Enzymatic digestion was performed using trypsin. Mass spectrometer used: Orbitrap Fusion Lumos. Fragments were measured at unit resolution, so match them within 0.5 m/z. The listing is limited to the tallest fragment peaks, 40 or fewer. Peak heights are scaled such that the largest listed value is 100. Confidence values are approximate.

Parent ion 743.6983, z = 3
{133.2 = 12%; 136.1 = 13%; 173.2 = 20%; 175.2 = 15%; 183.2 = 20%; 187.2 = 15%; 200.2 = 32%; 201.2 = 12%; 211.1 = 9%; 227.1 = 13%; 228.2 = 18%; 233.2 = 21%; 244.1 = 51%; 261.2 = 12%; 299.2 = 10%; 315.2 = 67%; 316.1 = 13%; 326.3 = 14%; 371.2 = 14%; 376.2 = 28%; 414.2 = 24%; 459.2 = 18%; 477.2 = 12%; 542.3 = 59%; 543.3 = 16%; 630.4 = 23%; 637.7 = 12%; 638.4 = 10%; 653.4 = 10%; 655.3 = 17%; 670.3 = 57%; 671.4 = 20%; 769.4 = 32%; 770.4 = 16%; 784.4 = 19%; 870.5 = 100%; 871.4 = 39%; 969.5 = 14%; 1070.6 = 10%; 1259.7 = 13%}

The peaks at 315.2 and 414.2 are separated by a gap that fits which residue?
Peak-to-peak difference 99.0; matches valine (V), residue mass 99.1.

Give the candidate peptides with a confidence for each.
  DQAVQLEPYDTVTVQGFYR, 99%

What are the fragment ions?
136.1 immonium Y, 175.2 y1, 227.1 b2-NH3, 244.1 b2, 315.2 b3, 414.2 b4, 542.3 y4 or b5, 638.4 b6-NH3, 653.4 y5-NH3, 655.3 b6, 670.3 y5, 671.4 y5 M+1, 769.4 y6, 770.4 y6 M+1, 784.4 b7, 870.5 y7, 871.4 y7 M+1, 969.5 y8, 1070.6 y9

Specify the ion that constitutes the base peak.
The signal at m/z 870.5 corresponds to y7, namely the last 7 residues (TVQGFYR), charge 1+.

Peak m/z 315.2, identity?
That peak, m/z 315.2, is b3: the first 3 residues (DQA), charge 1+.

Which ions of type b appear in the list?
b2, b3, b4, b6 and b7.